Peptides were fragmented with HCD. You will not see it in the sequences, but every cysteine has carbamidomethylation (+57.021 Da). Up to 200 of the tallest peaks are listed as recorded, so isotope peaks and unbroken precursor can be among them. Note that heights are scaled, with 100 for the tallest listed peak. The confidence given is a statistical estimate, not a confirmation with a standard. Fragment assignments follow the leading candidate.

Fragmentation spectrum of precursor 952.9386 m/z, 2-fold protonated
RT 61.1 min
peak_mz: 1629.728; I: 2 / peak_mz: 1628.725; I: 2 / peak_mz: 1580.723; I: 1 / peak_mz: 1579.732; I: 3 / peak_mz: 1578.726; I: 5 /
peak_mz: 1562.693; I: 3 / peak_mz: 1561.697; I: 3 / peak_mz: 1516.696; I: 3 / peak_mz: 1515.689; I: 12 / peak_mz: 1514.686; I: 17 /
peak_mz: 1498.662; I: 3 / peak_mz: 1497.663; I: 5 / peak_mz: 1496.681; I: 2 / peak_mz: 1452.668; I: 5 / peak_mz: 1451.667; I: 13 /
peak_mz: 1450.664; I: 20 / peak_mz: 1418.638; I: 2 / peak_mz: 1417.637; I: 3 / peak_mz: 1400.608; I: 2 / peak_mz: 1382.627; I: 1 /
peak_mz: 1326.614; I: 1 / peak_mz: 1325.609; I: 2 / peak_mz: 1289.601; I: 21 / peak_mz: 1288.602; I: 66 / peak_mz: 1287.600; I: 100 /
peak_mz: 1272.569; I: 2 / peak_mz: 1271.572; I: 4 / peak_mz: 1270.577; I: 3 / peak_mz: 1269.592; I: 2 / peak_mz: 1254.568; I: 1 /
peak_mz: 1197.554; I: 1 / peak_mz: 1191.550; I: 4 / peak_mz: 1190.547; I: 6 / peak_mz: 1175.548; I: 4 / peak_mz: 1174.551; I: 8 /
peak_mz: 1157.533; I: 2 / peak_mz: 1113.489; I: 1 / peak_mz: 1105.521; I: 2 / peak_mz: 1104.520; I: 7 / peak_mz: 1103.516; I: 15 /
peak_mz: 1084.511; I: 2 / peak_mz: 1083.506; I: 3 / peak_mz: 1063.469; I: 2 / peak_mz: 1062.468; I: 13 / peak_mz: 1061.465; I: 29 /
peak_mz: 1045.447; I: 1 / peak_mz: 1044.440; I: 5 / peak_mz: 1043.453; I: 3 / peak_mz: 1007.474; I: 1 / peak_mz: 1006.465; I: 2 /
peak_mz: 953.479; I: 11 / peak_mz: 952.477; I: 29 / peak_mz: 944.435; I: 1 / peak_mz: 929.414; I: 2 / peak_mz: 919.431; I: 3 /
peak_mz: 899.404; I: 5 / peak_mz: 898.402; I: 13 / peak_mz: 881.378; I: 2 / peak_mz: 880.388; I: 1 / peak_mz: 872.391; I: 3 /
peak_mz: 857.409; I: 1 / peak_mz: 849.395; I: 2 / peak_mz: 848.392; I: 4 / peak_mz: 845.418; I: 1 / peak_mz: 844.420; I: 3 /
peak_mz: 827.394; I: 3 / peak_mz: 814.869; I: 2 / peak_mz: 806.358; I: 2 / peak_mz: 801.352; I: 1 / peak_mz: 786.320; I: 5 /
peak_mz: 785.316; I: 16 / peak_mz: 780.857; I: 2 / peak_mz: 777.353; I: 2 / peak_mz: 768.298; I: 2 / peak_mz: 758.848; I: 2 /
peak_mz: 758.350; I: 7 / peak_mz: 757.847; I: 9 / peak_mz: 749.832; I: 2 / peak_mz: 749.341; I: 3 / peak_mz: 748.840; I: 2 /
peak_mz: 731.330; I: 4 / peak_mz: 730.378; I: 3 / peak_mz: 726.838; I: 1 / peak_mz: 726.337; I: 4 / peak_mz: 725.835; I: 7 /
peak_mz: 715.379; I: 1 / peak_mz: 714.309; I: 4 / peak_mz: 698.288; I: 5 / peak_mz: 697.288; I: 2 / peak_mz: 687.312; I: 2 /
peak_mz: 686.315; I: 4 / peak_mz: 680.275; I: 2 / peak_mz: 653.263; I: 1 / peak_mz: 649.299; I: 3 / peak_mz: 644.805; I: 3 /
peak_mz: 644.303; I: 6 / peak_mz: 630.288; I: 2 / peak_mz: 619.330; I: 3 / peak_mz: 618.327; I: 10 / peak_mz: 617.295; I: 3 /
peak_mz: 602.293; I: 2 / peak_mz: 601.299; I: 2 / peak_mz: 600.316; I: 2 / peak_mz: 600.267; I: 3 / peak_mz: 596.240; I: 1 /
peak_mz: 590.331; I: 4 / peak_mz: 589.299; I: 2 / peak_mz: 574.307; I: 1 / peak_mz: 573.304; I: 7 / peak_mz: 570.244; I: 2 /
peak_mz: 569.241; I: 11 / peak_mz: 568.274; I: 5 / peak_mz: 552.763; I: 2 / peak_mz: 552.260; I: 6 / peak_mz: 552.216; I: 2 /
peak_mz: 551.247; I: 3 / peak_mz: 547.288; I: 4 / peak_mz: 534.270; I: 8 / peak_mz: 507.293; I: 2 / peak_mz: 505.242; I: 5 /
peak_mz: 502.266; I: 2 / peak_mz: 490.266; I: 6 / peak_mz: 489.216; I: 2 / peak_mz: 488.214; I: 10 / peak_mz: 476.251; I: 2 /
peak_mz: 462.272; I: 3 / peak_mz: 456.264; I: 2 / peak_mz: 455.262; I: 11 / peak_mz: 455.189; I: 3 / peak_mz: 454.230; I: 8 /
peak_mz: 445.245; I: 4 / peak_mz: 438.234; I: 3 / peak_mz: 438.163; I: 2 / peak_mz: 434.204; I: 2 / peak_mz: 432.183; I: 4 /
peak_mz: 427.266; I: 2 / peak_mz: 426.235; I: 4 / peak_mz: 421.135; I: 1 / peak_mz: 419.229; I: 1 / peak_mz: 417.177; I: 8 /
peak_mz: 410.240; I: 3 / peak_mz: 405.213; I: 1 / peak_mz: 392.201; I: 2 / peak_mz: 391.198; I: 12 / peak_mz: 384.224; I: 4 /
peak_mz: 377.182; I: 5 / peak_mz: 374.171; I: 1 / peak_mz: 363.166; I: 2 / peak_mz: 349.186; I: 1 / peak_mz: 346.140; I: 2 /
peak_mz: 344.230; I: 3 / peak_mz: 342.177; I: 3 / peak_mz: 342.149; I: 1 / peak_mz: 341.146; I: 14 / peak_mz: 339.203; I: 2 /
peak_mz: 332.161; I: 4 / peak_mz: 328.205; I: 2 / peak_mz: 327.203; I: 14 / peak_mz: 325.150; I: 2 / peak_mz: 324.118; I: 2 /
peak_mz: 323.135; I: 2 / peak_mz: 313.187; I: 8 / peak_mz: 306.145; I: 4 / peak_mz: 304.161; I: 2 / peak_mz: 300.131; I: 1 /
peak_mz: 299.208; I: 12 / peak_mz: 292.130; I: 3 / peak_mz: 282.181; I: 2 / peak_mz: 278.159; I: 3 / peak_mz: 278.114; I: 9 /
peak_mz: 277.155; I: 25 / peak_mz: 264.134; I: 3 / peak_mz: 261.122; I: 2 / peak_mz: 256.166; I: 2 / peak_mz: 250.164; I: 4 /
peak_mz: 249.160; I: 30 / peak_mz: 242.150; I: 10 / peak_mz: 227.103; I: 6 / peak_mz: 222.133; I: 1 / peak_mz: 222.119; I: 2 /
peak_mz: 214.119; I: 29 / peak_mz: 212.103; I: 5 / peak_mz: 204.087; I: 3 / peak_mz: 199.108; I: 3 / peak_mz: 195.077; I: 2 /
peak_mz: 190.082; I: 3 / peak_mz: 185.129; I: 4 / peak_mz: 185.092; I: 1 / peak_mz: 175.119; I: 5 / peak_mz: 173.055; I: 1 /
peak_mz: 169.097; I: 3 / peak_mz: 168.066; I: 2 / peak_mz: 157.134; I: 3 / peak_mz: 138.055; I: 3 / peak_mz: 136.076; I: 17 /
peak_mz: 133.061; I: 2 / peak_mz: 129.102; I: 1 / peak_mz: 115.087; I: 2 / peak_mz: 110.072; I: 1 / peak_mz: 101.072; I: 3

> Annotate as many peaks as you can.
y1 at 133.061; y2 at 190.082; y3 at 261.122; y6 at 432.183; y7 at 569.241; y8 at 698.288; y9 at 785.316; y10 at 898.402; y11 at 1061.465; y12 at 1174.551; y14 at 1417.637; y15 at 1514.686; y15²⁺ at 757.847; y16 at 1628.725; y16²⁺ at 814.869; b2 at 277.155; b3 at 391.198; b5 at 617.295; b6 at 731.330; b7 at 844.420; y2-NH3 at 173.055; y4-H2O at 300.131; y7-NH3 at 552.216; y8-H2O at 680.275; y9-NH3 at 768.298; y10-H2O at 880.388; y10-NH3 at 881.378; y11-H2O at 1043.453; y11-NH3 at 1044.440; y12-NH3 at 1157.533; y13-H2O at 1270.577; y13-NH3 at 1271.572; y14-NH3 at 1400.608; y15-H2O at 1496.681; y15-NH3 at 1497.663; y15-H2O²⁺ at 748.840; y15-NH3²⁺ at 749.341; y16-NH3²⁺ at 806.358; b3-NH3 at 374.171; b5-NH3 at 600.267; b6-NH3 at 714.309; b7-NH3 at 827.394; a2 at 249.160; a5 at 589.299; prec-NH3²⁺ at 944.435; internal NPE-H2O at 323.135; internal NPE at 341.146; internal PENI at 454.230; internal NPEN at 455.189; internal PENIYL at 730.378; imm. H at 110.072; imm. Y at 136.076; a2 13C at 250.164; b2 13C at 278.159; internal NPE 13C at 342.149; b3 13C at 392.201; y7 13C at 570.244; y15²⁺ 13C at 758.350; y15²⁺ 13C2 at 758.848; y9 13C at 786.320; b7 13C at 845.418; y10 13C at 899.404; y11-NH3 13C at 1045.447; y11 13C at 1062.468; y11 13C2 at 1063.469; y12 13C at 1175.548; y13-NH3 13C at 1272.569; y14 13C at 1418.638; y15-NH3 13C at 1498.662; y15 13C at 1515.689; y15 13C2 at 1516.696; y16 13C at 1629.728

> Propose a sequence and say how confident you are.
LYNPENIYLSEHGGGAGN
ID confidence: 99%
Likely co-fragmented peptide: AAALQYPSPSAAQDMVER (2+, m/z 952.96): y1 at 175.119; b3 at 214.119; y2 at 304.161; b4 at 327.203; b5 at 455.262; y4 at 534.270; b6 at 618.327; y5 at 649.299; b7 at 715.379; y6 at 777.353; y7 at 848.392; y8 at 919.431; y9 at 1006.465; y10 at 1103.516; y11 at 1190.547; y12 at 1287.600; y13 at 1450.664; y14 at 1578.726